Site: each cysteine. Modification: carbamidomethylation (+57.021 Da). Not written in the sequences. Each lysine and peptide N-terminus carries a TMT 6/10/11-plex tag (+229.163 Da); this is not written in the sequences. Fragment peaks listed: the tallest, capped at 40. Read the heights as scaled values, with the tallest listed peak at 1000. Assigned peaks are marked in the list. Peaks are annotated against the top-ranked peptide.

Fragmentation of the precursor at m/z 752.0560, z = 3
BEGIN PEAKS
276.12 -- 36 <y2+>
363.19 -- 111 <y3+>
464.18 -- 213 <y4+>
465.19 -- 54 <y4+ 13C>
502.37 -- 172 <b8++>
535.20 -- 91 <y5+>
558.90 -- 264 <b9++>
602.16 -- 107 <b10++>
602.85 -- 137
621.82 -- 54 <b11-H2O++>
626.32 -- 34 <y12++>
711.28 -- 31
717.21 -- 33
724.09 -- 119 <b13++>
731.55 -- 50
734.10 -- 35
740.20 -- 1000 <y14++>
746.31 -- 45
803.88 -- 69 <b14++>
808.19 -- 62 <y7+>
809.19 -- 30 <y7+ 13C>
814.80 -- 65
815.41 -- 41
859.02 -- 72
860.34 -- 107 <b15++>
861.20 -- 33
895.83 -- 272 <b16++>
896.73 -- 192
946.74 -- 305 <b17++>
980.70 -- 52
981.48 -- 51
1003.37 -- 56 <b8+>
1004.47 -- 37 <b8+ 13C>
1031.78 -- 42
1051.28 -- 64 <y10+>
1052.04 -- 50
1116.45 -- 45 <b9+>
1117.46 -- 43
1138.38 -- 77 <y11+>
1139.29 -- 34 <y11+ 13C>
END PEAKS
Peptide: TLTSSGQVISGDACIATSTR (0.90)
Modified residues: only the fixed ones
Molecular formula: C89[13C]4H161N26[15N]O35S
Precursor mass error: -0.5 ppm
Explained intensity: 78%
Bonds covered: 10 of 19
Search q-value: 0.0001
Protein match: Kinesin-like protein KIF21B (Kif21b, Q9QXL1)
Location: 1387-1406

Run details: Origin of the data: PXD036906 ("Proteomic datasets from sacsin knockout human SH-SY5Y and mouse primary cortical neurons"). Origin (species): Mus musculus. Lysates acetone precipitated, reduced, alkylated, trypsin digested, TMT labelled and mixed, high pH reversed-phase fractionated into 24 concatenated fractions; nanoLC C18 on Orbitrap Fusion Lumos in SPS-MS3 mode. Cleaved with trypsin. Tandem mass spectra were obtained by CID. Fragments were measured at unit resolution, so match them within 0.5 m/z.